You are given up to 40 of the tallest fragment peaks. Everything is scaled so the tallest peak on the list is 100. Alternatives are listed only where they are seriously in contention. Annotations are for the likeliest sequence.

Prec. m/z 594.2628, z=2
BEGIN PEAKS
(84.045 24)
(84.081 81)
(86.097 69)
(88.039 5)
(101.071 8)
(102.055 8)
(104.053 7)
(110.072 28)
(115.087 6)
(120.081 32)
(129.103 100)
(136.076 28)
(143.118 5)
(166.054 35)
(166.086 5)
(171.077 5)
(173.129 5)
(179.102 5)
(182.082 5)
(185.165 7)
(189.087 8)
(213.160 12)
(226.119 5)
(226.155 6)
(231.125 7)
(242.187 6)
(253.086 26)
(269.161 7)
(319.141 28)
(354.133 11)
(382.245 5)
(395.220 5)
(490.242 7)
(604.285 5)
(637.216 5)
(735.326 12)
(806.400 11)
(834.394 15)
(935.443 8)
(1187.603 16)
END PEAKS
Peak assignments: 166.05 is y1, 253.09 is y2, 354.13 is y3, 490.24 is b4, 604.29 is b5, 735.33 is b6, 834.39 is b7, 935.44 is b8, 102.06 is y1-CH4SO, 189.09 is y2-CH4SO, 806.40 is a7, 88.04 is D immonium, 104.05 is M immonium, 120.08 is F immonium
Peptide matches:
#1 RAFDNMVTSM(+15.99) (99%)
Mods: oxidation on M10
Chemical formula: C48H78N14O17S2
Theoretical neutral mass: 1186.5111 Da
Precursor error: -0.0 ppm
Share of listed intensity explained: 28%
Backbone bonds with an ion: 6 of 9
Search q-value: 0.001
Protein match: Trafficking protein particle complex subunit 2-like protein (TRAPPC2L, Q9UL33)
Species: Homo sapiens
Observed mass: 1186.511 Da
Order not fixed by the main ion series: R1-D4

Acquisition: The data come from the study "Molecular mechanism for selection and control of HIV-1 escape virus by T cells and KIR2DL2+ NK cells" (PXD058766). Species listed for the study: Homo sapiens and Human immunodeficiency virus 1. Sample details: strain: CD4.221-C*12:02; material: B lymphoblastoid cells; treatment: HIV-1 NL4-3 PolV472A infection; genotype: virus Pol V472A mutant; time: 3 days post infection; extract: HLA class I peptides (W6/32 immunoprecipitation); fraction: even fraction pool. Undigested sample; no protease applied. Analysis was carried out on Q Exactive HF.